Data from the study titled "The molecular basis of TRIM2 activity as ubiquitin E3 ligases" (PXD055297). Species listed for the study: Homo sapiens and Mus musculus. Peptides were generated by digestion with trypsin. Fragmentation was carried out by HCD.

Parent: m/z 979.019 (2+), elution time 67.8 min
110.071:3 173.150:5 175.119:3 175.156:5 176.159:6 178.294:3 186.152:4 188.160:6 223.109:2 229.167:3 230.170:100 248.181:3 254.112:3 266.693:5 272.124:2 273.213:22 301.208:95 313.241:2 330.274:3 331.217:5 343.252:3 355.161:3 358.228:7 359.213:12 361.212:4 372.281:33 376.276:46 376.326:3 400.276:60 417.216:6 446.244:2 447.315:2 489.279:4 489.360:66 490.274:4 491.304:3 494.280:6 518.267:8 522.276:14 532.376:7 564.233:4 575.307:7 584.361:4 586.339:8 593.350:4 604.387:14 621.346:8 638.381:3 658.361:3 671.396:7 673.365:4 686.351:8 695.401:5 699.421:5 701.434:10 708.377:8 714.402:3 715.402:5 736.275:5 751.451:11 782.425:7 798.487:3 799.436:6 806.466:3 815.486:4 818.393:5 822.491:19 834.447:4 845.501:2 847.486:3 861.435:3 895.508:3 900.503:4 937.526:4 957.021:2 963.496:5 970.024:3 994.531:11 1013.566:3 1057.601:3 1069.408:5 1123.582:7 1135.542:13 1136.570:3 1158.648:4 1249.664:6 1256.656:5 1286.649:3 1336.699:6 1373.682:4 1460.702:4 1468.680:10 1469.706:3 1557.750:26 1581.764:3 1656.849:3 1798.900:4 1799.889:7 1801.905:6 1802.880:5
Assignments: 230.170 is whole tag; 254.112 is internal-PSS-H2O; 272.124 is internal-PSS; 273.213 is a1; 301.208 is b1; 372.281 is a2; 376.276 is y1; 400.276 is b2; 489.360 is y2; 564.233 is internal-PSSYE; 584.361 is b4; 604.387 is y3; 671.396 is b5; 751.451 is y4; 806.466 is a6; 822.491 is y5; 834.447 is b6; 937.526 is y6; 963.496 is b7; 970.024 is parent-H2O^2+; 994.531 is y7; 1123.582 is y8; 1135.542 is b9; 1286.649 is y9; 1373.682 is y10; 1460.702 is y11; 1468.680 is b12; 1557.750 is y12; 1581.764 is b13; 1656.849 is y13
Peptide candidates:
1. [+229.1629]-AVPSSYEGDAFDLK[+229.1629] (99%)
Mods: a TMT 6/10/11-plex tag on the N-terminus and a TMT 6/10/11-plex tag on K14 | Elemental formula: C83[13C]8H139N17[15N]2O28 | Calculated monoisotopic mass: 1956.0246 Da | Cleavages seen: 13 of 13 | Protein: Intermembrane lipid transfer protein VPS13C (Vps13c, Q8BX70) | Taxon: Mus musculus | Observed mass: 1956.023 Da